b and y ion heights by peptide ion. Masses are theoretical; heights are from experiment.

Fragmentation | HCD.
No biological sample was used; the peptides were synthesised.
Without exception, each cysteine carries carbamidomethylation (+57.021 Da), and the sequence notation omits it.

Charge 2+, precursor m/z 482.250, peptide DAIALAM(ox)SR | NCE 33
<peaks>
(175.119 518) = y1
(187.071 3330) = b2
(240.615 73) = y4++
(262.151 502) = y2
(297.157 288) = y5++
(300.155 3955) = b3
(371.193 1602) = b4
(409.186 932) = y3
(480.223 4617) = y4
(484.277 114) = b5
(593.308 5518) = y5
(664.345 10000) = y6
(777.429 914) = y7
</peaks>

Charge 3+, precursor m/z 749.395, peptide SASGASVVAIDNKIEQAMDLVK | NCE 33
<peaks>
(147.113 3623) = y1
(159.076 7373) = b2
(246.108 1658) = b3
(246.181 2661) = y2
(303.130 1991) = b4
(359.265 1737) = y3
(374.167 1066) = b5
(474.292 1549) = y4
(605.333 1360) = y5
(644.850 1805) = y11++
(676.370 2605) = y6
(702.364 2715) = y12++
(758.906 1849) = y13++
(794.424 10000) = y14++
(804.428 2810) = y7
(843.958 9644) = y15++
(893.493 3091) = y16++
(933.471 5151) = y8
(937.009 6523) = y17++
(972.527 1998) = y18++
(1001.038 2966) = y19++
(1044.554 7134) = y20++
(1046.555 4604) = y9
(1403.720 2588) = y12
(1587.841 1497) = y14
</peaks>

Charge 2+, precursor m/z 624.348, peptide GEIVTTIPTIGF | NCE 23
<peaks>
(166.086 4255) = y1
(223.108 1404) = y2
(300.155 1329) = b3
(399.224 1082) = b4
(534.292 10000) = y5
(601.319 601) = b6
(647.376 1479) = y6
(714.403 1589) = b7
(849.472 1146) = y8
</peaks>